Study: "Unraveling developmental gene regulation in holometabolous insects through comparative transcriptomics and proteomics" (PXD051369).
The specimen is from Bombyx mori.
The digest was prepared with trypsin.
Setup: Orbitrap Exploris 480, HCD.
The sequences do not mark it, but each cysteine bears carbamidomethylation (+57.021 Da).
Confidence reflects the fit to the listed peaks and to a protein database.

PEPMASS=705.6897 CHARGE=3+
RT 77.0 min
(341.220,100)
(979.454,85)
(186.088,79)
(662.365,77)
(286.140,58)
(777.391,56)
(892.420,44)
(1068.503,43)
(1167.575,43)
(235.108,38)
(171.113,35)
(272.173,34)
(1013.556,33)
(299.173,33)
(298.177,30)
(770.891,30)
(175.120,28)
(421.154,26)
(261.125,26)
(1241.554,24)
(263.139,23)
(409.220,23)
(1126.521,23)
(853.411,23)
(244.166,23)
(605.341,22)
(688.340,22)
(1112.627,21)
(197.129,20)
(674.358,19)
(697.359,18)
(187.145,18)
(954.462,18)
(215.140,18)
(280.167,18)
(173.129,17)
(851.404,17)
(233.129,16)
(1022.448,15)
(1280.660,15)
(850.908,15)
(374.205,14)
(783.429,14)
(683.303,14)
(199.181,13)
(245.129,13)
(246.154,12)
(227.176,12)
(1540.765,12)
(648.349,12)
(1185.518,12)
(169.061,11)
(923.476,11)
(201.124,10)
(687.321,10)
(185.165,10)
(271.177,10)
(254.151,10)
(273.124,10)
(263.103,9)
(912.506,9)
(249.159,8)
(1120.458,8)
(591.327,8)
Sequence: LTTVCPYIVNTGLCHNPR
Assignment confidence: 99%
Could also be: none close
Formula: C91H147N27O27S2
Error: +3.4 ppm
Share of listed intensity explained: 26%
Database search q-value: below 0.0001
From protein: Short-chain dehydrogenase/reductase 3 (A0A8R2G730)
Protein positions: 225-242
Measured neutral mass: 2114.047 Da
Interpreted peaks:
- y1, 175.120
- a2, 187.145
- b2-H2O, 197.129
- b2, 215.140
- y2, 272.173
- b3-H2O, 298.177
- internal CPY, 421.154
- y5, 683.303
- y13++, 770.891
- y14++, 850.908
- y14++ isotope, 851.404
- y7, 853.411
- y8, 954.462
- y9, 1068.503
- y10, 1167.575
- y11, 1280.660
- y13, 1540.765
Probable co-eluting peptide: ANIVTEEVTIPPK/2 at m/z 705.90, with b2 186.088, y2 244.166, b3 299.173, y3 341.220, y8 912.506, y9 1013.556, y10 1112.627